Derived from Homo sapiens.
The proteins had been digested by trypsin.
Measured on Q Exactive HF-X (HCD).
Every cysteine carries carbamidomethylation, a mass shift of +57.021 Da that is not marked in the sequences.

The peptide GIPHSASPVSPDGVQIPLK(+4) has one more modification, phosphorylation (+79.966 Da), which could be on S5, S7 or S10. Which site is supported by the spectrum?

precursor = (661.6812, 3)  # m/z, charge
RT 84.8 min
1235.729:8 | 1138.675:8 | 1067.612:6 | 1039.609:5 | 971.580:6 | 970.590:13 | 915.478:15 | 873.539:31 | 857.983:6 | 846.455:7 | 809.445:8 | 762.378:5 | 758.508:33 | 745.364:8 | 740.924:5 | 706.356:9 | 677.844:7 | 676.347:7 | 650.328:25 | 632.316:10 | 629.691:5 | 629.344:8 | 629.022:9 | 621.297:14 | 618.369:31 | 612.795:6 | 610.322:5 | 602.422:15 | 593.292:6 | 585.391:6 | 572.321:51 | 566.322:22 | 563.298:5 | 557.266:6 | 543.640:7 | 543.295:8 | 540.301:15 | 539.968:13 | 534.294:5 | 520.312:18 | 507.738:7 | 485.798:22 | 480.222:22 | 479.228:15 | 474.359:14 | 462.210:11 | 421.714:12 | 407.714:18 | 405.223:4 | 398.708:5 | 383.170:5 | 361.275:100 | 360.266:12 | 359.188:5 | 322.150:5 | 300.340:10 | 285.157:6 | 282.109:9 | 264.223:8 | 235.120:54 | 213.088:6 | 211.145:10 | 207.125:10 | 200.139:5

Site: S10. Peptide: GIPHSASPVS(ph)PDGVQIPLK(+4). Localization to S10 is in line with b7 at 650.328 and b9 at 846.455; localization to S7 is not. The assignment to S10 agrees with b6 at 563.298, b7 at 650.328 and b9 at 846.455, while the assignment to S5 does not.

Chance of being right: 99%
Interpreted peaks:
264.223: y2 +LK(+4)
361.275: y3 +P
474.359: y4 +I
602.422: y5 +Q
758.508: y7 +GV
873.539: y8 +D
970.590: y9 +P
485.798: y9²⁺
405.223: b4
563.298: b6 +SA
650.328: b7 +S
846.455: b9 +PV
585.391: y5-NH3
1039.609: y10-H3PO4
520.312: y10-H3PO4²⁺
1138.675: y11-H3PO4
610.322: y11-NH3²⁺
1235.729: y12-H3PO4
618.369: y12-H3PO4²⁺
740.924: y15-H3PO4²⁺
809.445: y16-H3PO4²⁺
857.983: y17-H3PO4²⁺
632.316: b7-H2O
915.478: b10-H3PO4
706.356: b15-H3PO4²⁺
629.022: precursor-H3PO4³⁺
207.125: PH-CO internal
211.145: IP internal
213.088: PD internal
235.120: PH internal
285.157: GVQ internal
322.150: PHS internal
383.170: HSAS internal
480.222: PHSAS internal